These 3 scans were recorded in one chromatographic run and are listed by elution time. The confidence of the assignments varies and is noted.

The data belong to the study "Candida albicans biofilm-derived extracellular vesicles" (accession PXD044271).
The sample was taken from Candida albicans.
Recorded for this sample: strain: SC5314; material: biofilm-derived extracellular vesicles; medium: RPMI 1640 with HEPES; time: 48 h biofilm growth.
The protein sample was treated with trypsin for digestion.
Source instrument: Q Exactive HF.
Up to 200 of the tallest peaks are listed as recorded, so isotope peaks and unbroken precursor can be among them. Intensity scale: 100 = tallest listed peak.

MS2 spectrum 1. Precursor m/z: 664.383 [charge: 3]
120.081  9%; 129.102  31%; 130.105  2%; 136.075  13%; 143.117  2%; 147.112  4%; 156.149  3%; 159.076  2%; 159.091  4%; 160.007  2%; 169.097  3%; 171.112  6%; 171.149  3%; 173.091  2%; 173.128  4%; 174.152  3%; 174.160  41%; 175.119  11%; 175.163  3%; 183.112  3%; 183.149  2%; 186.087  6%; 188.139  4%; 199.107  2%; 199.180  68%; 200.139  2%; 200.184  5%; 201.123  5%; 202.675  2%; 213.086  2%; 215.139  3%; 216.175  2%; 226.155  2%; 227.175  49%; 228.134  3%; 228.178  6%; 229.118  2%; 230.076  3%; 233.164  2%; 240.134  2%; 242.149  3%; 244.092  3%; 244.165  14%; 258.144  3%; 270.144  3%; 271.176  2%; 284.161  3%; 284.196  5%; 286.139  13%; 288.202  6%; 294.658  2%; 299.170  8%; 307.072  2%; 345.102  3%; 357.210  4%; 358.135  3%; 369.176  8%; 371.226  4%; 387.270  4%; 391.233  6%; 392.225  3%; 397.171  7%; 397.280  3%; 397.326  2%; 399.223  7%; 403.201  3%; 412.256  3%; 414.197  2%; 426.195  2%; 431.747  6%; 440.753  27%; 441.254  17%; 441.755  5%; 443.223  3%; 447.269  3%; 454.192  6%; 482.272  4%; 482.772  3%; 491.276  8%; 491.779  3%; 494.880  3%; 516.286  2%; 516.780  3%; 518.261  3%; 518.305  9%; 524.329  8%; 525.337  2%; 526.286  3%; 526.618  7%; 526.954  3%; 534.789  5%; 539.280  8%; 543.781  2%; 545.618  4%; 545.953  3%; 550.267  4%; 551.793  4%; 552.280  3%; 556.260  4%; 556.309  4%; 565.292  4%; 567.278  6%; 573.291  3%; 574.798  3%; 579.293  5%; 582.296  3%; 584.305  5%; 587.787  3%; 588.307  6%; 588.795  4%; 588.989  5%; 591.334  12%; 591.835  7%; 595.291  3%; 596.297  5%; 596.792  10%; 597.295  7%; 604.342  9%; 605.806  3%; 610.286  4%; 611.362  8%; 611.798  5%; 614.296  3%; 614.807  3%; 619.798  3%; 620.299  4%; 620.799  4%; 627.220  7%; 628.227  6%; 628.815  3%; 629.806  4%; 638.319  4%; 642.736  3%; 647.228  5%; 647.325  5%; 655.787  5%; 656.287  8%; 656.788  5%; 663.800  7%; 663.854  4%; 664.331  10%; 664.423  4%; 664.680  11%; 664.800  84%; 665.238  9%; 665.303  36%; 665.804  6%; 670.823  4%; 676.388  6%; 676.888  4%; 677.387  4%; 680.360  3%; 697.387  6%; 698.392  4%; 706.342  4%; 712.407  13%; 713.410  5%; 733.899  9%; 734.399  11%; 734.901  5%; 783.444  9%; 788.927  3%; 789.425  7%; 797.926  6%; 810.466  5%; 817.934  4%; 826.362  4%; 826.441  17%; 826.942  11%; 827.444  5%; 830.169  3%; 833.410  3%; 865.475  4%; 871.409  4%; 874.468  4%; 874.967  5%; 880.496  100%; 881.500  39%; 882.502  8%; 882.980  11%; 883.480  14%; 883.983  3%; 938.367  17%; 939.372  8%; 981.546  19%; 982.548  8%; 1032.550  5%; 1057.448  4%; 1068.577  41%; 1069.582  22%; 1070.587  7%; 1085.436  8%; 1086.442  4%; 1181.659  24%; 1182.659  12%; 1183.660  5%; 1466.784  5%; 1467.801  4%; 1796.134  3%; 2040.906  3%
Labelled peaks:
mz,ion
175.119,y1+ +R
288.202,y2+ +I
387.270,y3+ +V
524.329,y4+ +H
611.362,y5+ +S
712.407,y6+ +T
783.444,y7+ +A
392.225,y7++
880.496,y8+ +P
440.753,y8++
981.546,y9+ +T
491.276,y9++
1068.577,y10+ +S
534.789,y10++
1181.659,y11+ +L
591.334,y11++
676.388,y13++ +GI
1466.784,y14+ +N(+0.98)
733.899,y14++
797.926,y15++ +Q
826.441,y16++ +G
882.980,y17++ +L
588.989,y17+++
227.175,b2+ +LI
397.280,b4+ +LG
697.387,b7+ +QN(+0.98)G
810.466,b8+ +I
271.176,y2-NH3+
431.747,y8-H2O++
482.272,y9-H2O++
788.927,y15-H2O++
817.934,y16-NH3++
874.468,y17-NH3++
680.360,b7-NH3+
199.180,a2+
143.117,LG-CO internal
169.097,PA internal
171.112,LG internal
173.091,AT internal
173.128,LS-CO internal
183.112,LS-H2O internal
186.087,GQ internal
199.107,TP internal
201.123,LS internal
244.092,QN(+0.98) internal
270.144,TPA internal
284.196,ILG internal
286.139,N(+0.98)GI internal
299.170,LGQ internal
358.135,GQN(+0.98)G internal
371.226,GILS internal
399.223,N(+0.98)GIL internal
412.256,ILGQ internal
414.197,LGQN(+0.98) internal
200.184,a2+ isotope
228.178,b2+ isotope
441.254,y8++ isotope
441.755,y8++ 2nd isotope
482.772,y9-H2O++ isotope
491.779,y9++ isotope
525.337,y4+ isotope
591.835,y11++ isotope
676.888,y13++ isotope
677.387,y13++ 2nd isotope
698.392,b7+ isotope
713.410,y6+ isotope
734.399,y14++ isotope
734.901,y14++ 2nd isotope
826.942,y16++ isotope
827.444,y16++ 2nd isotope
874.967,y17-NH3++ isotope
881.500,y8+ isotope
882.502,y8+ 2nd isotope
883.480,y17++ isotope
883.983,y17++ 2nd isotope
982.548,y9+ isotope
1069.582,y10+ isotope
1070.587,y10+ 2nd isotope
1182.659,y11+ isotope
1183.660,y11+ 2nd isotope
ID: LILGQN(+0.98)GILSTPATSHVIR
Assignment confidence: firm, 99%
Source protein: phosphoglucomutase (alpha-D-glucose-1,6-bisphosphate-dependent) (PGM2, A0A1D8PSA9)

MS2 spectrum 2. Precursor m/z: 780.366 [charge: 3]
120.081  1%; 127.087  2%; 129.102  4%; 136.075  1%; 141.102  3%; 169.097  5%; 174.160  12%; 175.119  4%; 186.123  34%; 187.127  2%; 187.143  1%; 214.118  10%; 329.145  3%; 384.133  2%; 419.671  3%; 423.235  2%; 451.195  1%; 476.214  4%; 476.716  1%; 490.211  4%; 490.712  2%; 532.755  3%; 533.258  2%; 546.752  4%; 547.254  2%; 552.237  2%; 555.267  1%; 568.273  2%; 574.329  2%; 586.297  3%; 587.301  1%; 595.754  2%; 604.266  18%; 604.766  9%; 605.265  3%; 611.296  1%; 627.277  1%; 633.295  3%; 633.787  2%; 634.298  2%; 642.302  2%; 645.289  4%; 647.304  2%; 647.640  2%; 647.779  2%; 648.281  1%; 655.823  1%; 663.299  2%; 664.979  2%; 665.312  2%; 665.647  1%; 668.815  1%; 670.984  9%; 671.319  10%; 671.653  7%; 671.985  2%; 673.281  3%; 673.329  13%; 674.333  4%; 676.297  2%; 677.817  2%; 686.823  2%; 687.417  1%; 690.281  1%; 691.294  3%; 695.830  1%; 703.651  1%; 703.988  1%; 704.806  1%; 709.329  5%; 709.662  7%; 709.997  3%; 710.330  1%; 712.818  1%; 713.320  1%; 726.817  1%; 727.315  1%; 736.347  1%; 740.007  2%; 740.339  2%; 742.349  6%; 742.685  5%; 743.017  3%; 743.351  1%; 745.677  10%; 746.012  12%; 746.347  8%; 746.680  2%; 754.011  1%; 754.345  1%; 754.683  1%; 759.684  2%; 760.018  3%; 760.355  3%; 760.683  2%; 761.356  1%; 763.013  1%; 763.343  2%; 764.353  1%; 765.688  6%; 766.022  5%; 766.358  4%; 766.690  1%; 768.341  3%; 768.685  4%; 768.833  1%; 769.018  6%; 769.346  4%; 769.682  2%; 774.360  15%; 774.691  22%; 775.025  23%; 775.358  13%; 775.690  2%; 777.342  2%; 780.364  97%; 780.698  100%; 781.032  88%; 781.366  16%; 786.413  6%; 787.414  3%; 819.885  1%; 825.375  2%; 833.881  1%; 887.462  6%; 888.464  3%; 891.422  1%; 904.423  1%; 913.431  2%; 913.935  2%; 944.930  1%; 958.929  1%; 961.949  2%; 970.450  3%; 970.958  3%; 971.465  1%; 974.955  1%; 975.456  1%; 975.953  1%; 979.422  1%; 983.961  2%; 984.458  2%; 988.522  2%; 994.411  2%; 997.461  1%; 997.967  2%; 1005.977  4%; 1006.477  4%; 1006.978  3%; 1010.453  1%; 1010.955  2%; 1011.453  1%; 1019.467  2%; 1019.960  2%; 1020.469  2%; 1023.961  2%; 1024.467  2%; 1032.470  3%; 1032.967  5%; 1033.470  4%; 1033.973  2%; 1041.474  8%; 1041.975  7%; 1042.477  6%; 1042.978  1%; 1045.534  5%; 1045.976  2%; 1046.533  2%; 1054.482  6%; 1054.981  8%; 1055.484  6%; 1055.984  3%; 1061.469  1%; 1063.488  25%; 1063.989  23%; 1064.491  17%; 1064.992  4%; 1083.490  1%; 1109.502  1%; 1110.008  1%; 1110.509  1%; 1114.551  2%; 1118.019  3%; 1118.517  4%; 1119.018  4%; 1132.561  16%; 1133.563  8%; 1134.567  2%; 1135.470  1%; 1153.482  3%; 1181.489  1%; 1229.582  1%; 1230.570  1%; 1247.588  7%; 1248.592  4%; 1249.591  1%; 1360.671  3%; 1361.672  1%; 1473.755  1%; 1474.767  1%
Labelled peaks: none
ID: not identified

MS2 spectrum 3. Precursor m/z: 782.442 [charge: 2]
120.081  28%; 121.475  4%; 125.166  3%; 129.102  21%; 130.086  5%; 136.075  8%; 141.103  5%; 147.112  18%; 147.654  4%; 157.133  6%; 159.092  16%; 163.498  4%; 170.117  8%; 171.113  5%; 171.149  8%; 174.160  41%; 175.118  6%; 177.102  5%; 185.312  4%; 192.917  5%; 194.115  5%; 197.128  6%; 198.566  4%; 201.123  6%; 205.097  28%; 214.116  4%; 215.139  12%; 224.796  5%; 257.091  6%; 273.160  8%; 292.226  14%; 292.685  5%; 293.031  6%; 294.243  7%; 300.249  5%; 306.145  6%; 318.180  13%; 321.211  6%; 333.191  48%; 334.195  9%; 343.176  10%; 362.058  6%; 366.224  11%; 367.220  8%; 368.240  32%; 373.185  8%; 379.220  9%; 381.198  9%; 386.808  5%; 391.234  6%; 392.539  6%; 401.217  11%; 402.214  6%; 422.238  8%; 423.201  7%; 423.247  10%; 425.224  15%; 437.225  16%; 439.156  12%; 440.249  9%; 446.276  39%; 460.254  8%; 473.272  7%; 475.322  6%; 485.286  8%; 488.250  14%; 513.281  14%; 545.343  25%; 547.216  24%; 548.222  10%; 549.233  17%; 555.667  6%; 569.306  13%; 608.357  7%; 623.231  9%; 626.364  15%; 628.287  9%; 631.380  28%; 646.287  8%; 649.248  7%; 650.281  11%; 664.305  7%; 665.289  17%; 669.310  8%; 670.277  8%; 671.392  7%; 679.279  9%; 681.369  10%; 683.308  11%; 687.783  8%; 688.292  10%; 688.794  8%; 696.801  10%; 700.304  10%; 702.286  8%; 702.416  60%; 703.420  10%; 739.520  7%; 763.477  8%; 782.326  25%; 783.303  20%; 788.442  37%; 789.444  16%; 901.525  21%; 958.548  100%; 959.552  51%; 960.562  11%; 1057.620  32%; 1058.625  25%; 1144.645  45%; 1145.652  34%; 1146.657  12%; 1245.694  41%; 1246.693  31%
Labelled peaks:
mz,ion
147.112,y1+ +K
333.191,y2+ +W
446.276,y3+ +I
545.343,y4+ +V
788.442,y6+ +GW
901.525,y7+ +L
958.548,y8+ +G
1057.620,y9+ +V
1144.645,y10+ +S
1245.694,y11+ +T
205.097,b2+ +FG
318.180,b3+ +L
129.102,y1-H2O+
130.086,y1-NH3+
401.217,b4-H2O+
488.250,b5-H2O+
177.102,a2+
343.176,GWV internal
120.081,imm F
159.092,imm W
334.195,y2+ isotope
789.444,y6+ isotope
959.552,y8+ isotope
960.562,y8+ 2nd isotope
1058.625,y9+ isotope
1145.652,y10+ isotope
1146.657,y10+ 2nd isotope
1246.693,y11+ isotope
ID: FGLTSVGLGWVIWK isolated at M+1
Assignment confidence: firm, 99%
Source protein: Glutamate decarboxylase (GAD1, A0A1D8PF79)